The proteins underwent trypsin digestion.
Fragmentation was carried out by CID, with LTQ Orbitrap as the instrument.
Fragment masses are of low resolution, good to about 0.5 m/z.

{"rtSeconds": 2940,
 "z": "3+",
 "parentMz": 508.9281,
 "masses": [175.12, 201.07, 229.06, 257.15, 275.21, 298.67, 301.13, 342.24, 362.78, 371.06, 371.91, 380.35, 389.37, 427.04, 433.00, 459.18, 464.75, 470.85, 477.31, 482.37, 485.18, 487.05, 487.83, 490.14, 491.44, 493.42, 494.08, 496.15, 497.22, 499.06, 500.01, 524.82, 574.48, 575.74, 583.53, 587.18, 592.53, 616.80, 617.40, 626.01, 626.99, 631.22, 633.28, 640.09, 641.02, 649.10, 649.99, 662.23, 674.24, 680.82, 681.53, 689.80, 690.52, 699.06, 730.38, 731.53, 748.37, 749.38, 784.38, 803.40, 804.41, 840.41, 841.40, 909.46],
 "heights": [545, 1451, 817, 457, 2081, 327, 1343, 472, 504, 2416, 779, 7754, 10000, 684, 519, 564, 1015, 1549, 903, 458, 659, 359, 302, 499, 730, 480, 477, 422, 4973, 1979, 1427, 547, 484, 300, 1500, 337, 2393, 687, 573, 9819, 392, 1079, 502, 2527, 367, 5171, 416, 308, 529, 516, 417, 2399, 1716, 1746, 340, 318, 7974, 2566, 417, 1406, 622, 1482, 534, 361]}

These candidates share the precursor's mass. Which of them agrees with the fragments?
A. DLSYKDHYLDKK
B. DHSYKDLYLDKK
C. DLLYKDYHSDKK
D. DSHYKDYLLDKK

Candidate C: DLLYKDYHSDKK.

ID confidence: almost certain
Marked peaks:
a2+	201.07
b2+	229.06
y2-H2O+	257.15
y2+	275.21
b3+	342.24
y6-H2O++	380.35
y6++	389.37
y11+++	470.85
y4+	477.31
b8++	524.82
y9-H2O++	583.53
y9++	592.53
b10++	626.01
b5+	633.28
y10++	649.10
b11++	689.80
b6-H2O+	730.38
b6+	748.37
b6+ isotope	749.38